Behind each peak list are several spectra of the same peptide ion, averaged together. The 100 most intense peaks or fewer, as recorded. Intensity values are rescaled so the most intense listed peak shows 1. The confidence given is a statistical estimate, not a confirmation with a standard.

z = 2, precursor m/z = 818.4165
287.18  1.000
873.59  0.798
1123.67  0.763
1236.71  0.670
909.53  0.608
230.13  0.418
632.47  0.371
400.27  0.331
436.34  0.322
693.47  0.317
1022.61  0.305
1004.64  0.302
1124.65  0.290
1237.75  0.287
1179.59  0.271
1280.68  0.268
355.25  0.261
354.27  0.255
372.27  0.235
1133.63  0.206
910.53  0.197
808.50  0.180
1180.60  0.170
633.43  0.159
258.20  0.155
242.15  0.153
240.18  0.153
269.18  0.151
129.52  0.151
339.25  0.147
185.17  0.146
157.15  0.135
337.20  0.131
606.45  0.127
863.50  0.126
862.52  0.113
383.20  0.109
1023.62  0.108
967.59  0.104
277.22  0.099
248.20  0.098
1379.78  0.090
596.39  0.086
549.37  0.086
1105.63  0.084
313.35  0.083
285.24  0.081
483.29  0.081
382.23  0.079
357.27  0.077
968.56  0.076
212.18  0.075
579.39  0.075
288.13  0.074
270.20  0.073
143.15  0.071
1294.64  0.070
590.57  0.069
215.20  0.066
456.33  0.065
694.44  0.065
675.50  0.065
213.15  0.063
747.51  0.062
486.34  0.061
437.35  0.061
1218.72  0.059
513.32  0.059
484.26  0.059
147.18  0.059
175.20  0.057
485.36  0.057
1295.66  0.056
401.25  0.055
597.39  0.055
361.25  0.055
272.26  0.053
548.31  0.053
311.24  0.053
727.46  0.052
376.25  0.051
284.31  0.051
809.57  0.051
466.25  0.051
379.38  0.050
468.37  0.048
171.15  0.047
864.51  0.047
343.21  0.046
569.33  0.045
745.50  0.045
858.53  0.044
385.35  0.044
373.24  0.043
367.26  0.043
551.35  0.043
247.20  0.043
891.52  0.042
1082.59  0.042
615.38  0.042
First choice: DNGIITITDSGIGMTK (99%)
Mods: none
Chemical formula: C68H118N18O26S
Explained intensity: 51%
Backbone bonds with an ion: 14 of 15
Fragment annotation:
y1 147.18
b2-H2O 212.18
b2 230.13
y2 248.20
b3-H2O 269.18
b3 287.18
y3-H2O 361.25
a4 372.27
y3 379.38
b4-H2O 382.23
b4-NH3 383.20
b4 400.27
b4 isotope 401.25
y4 436.34
y4 isotope 437.35
b5 513.32
y5 549.37
b6-H2O 596.39
y6 606.45
y7 693.47
y7 isotope 694.44
b7 727.46
y8 808.50
y9-H2O 891.52
y9 909.53
y9 isotope 910.53
y10 1022.61
y10 isotope 1023.62
y11-H2O 1105.63
y11 1123.67
y11 isotope 1124.65
y12-H2O 1218.72
y12 1236.71
y12 isotope 1237.75

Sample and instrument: The biological material was derived from Zea mays. Fragmentation by HCD. Fragments were measured at unit resolution, so match them within 0.5 m/z.